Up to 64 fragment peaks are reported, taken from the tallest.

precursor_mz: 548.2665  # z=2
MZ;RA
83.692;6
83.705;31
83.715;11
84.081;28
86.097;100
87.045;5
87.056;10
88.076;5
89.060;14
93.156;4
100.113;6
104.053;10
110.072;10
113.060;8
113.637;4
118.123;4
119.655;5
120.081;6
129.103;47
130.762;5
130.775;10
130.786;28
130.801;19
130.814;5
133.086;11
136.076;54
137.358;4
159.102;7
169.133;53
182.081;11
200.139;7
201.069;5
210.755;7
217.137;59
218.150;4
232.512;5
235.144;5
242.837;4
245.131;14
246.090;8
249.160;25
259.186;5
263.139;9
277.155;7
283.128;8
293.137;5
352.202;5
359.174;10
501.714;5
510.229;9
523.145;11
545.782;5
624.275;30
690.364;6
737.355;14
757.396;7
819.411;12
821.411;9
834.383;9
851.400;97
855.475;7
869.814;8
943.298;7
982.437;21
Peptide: IMNLNGRDY - very high, 99%
PTMs: none; Theoretical neutral mass: 1094.5179 Da; Precursor mass error: +0.5 ppm; Bond coverage: 6 of 8; Protein: Transcription initiation factor IIA subunit 1 (GTF2A1, P52655); Species: Homo sapiens
Annotation:
m/z 86.10: L/I immonium
m/z 87.06: N immonium
m/z 104.05: M immonium
m/z 136.08: Y immonium
m/z 182.08: y1
m/z 217.14: a2
m/z 245.13: b2
m/z 246.09: int MN
m/z 359.17: b3
m/z 510.23: y4
m/z 624.28: y5
m/z 737.36: y6
m/z 851.40: y7
m/z 982.44: y8

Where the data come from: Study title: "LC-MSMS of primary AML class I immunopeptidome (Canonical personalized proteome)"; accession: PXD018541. Origin (species): Homo sapiens. Recorded for this sample: material: leukemic blasts; clinical group: acute myeloid leukemia; extract: MHC class I peptides. No protease was used to prepare these peptides. Instrument for these spectra: Q Exactive HF.